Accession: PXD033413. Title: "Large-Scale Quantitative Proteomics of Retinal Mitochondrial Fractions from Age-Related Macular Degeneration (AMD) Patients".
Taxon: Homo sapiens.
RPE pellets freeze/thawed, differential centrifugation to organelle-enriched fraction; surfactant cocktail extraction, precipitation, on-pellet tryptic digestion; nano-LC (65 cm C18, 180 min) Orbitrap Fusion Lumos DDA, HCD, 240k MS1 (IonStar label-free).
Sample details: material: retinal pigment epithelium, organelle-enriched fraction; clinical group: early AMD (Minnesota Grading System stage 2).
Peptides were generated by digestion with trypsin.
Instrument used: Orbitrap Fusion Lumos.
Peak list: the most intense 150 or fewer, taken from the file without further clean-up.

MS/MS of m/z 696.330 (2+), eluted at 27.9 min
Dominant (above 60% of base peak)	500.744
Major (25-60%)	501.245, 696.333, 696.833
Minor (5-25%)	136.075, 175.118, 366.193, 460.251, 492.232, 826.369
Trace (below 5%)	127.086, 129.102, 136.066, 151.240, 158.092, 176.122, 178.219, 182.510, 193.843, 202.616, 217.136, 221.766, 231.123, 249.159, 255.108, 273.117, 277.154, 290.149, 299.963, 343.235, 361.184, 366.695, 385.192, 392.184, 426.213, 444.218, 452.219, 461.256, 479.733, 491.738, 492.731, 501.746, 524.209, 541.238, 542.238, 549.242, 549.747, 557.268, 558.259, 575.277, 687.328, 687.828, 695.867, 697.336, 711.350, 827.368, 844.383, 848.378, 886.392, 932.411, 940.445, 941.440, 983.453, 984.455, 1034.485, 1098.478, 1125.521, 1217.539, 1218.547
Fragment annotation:
* 175.118 = y1
* 290.149 = y2
* 361.184 = y3
* 460.251 = y4
* 575.277 = y5
* 366.193 = y6^2
* 452.219 = y8^2
* 500.744 = y9^2
* 558.259 = y10^2
* 277.154 = b2
* 392.184 = b3
* 932.411 = b8
* 1217.539 = b11
* 158.092 = y1-17
* 273.117 = y2-17
* 557.268 = y5-18
* 983.453 = y9-17
* 491.738 = y9-18^2
* 492.232 = y9-17^2
* 1098.478 = y10-17
* 549.747 = y10-17^2
* 249.159 = a2
* 687.328 = precursor-18^2
* 696.333 = precursor^2
* 426.213 = internal PGDR
* 541.238 = internal PGDRD
* 136.075 = imm(Y)
* 176.122 = y1 13C
* 366.695 = y6^2 13C
* 461.256 = y4 13C
* 492.731 = y9-17^2 13C
* 501.245 = y9^2 13C
* 501.746 = y9^2 13C2
* 542.238 = internal PGDRD 13C
* 696.833 = precursor^2 13C
* 697.336 = precursor^2 13C2
* 984.455 = y9-17 13C
* 1218.547 = b11 13C
Possible sequences:
1. YLDPGDRDVADR (fairly confident)
Protein: Rod outer segment membrane protein 1 (ROM1, Q03395); Protein positions: 187-198; Species: Homo sapiens